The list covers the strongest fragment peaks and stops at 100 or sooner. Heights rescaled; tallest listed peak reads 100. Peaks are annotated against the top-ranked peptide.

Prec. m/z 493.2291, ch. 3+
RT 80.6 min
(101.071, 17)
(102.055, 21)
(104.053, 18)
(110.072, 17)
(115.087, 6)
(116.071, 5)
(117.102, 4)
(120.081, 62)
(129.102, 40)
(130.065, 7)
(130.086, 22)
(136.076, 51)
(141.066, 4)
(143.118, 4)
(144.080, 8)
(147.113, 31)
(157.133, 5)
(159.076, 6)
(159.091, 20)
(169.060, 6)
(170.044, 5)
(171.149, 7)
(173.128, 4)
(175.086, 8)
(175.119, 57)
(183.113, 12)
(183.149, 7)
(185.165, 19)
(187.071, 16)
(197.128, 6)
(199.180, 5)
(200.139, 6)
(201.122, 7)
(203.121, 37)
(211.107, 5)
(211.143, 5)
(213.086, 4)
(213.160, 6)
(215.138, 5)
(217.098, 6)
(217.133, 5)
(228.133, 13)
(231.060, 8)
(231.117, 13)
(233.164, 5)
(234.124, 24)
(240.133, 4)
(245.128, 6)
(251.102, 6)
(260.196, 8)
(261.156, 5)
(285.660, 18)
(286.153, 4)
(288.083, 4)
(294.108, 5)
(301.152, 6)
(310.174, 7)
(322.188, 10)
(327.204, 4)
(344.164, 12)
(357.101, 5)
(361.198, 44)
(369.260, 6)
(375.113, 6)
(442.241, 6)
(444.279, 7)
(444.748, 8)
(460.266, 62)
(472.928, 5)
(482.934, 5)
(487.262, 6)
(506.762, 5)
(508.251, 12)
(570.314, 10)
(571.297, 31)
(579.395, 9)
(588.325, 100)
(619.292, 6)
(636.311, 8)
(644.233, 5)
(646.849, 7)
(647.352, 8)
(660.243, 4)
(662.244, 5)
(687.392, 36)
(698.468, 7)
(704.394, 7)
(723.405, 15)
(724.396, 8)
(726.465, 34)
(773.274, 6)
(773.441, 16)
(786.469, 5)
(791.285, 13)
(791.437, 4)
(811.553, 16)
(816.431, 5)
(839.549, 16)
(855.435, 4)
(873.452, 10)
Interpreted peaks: 175.12 -> y1 +R, 361.20 -> y2 +W, 460.27 -> y3 +V, 588.33 -> y4 +Q, 687.39 -> y5 +V, 816.43 -> y6 +E, 873.45 -> y7 +G, 231.12 -> b2 +MV, 662.24 -> b7, 791.29 -> b8 +E, 570.31 -> y4-H2O, 571.30 -> y4-NH3, 286.15 -> y4-NH3 2+, 644.23 -> b7-H2O, 773.27 -> b8-H2O, 203.12 -> a2, 288.08 -> int DDG, 327.20 -> int VQV, 375.11 -> int DDGS, 101.07 -> imm Q, 102.06 -> imm E, 104.05 -> imm M, 159.09 -> imm W
Assignment: MVDDGSGEVQVWR [99%]
Modifications: none
Bond coverage: 8 of 12
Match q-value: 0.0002
From protein: Villin-1 (Vil1, Q62468)
Protein positions: 392-404
Measured neutral mass: 1476.665 Da
Probably mixed in: VIRPLFLK (2+, m/z 493.33): 147.11 -> y1, 213.16 -> b2, 260.20 -> y2, 369.26 -> b3, 579.40 -> b5, 726.47 -> b6, 839.55 -> b7

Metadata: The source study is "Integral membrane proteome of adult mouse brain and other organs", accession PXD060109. The sample under study is from Mus musculus. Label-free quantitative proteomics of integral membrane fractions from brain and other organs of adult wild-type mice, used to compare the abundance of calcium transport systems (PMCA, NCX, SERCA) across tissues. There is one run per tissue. The digest was prepared with trypsin.